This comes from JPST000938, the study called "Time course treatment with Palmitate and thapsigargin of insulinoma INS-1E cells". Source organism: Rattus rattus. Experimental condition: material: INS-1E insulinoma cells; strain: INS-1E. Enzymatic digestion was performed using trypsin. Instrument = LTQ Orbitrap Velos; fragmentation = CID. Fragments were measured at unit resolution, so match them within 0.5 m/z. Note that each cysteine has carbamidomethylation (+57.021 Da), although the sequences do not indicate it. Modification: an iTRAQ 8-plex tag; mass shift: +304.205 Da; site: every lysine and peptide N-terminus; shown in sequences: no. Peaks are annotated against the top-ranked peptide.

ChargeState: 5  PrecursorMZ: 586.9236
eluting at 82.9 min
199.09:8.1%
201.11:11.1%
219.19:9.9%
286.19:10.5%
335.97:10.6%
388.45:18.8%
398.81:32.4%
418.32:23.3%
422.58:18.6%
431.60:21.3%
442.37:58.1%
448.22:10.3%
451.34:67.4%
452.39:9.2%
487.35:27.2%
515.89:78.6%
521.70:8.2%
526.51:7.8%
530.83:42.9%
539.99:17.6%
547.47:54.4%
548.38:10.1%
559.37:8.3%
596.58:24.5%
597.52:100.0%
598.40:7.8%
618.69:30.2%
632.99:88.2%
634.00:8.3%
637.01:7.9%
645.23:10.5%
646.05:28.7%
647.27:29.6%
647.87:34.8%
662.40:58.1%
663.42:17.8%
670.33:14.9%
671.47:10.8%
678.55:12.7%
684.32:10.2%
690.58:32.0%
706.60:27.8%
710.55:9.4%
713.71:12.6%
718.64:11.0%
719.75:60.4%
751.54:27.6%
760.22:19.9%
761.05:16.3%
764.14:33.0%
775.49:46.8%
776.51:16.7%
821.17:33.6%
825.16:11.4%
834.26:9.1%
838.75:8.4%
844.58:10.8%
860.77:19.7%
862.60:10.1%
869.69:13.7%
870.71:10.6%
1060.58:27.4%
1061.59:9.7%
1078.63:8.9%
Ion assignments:
y1	451.34
y2++	442.37
y3++	515.89
y4++	597.52
y5++	632.99
y6++	706.60
y7++	764.14
y8++	821.17
y10+++	618.69
y12+++	690.58
y13+++	719.75
y16+++	838.75
b1	418.32
b2	547.47
b3	662.40
b4	775.49
b5	862.60
b8++	596.58
b9++	646.05
b12++	834.26
b13++	869.69
b5-H2O	844.58
b7-H2O	1060.58
b9-H2O++	637.01
b12-H2O++	825.16
b7 or y13++	1078.63
y1 M+1	452.39
b2 M+1	548.38
b3 M+1	663.42
b4 M+1	776.51
b7-H2O M+1	1061.59
Peptide call: LEDLSESIVNDFAYM[Oxidation]KK, probability 0.99
PTMs: oxidation on M15; Bond coverage: 15 of 16; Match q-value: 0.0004; Observed mass: 2929.582 Da